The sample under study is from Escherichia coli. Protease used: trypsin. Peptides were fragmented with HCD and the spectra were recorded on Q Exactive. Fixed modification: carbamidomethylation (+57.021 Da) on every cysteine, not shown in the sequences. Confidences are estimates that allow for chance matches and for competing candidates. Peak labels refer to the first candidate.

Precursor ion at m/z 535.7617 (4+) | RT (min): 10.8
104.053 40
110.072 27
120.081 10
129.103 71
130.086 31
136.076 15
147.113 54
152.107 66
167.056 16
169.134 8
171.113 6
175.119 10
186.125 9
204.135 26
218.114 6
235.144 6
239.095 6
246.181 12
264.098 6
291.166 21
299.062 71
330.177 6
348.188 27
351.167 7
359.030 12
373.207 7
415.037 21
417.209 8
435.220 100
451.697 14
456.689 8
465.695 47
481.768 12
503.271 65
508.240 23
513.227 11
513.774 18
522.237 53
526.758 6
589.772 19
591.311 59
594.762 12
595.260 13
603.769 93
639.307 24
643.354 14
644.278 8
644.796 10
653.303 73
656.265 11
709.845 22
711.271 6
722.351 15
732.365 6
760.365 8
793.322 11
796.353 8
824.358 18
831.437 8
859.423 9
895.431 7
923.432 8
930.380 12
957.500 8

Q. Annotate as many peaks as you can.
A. 104.05: Imm-M, 110.07: Imm-H, 129.10: y1-H2O, 130.09: y1-NH3, 136.08: Imm-Y, 147.11: y1, 186.13: y2-H2O, 204.14: y2, 218.11: y5²⁺, 291.17: y3, 330.18: y4-H2O, 348.19: y4, 417.21: y5-H2O, 435.22: y5, 456.69: b8-H2O²⁺, 465.70: b8²⁺, 513.23: b9-H2O²⁺, 522.24: b9²⁺, 591.31: y7, 594.76: b10-H2O²⁺, 595.26: b10-NH3²⁺, 603.77: b10²⁺, 644.80: b11-NH3²⁺, 653.30: b11²⁺, 656.27: b6, 709.85: b12²⁺, 722.35: y8, 793.32: b7, 930.38: b8

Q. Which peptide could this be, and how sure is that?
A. STTNHDHHIYVLMGVSGSGK, 99%

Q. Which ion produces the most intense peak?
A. m/z 435.220 is identified as y5, representing the last 5 residues (SGSGK), charge 1+.

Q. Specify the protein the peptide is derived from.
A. Thermoresistant gluconokinase (gntK, P46859), residues 2 to 21.

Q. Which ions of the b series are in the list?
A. b6, b7, b8, b9, b10, b11 and b12.

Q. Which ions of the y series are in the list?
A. y1, y2, y3, y4, y5, y7 and y8.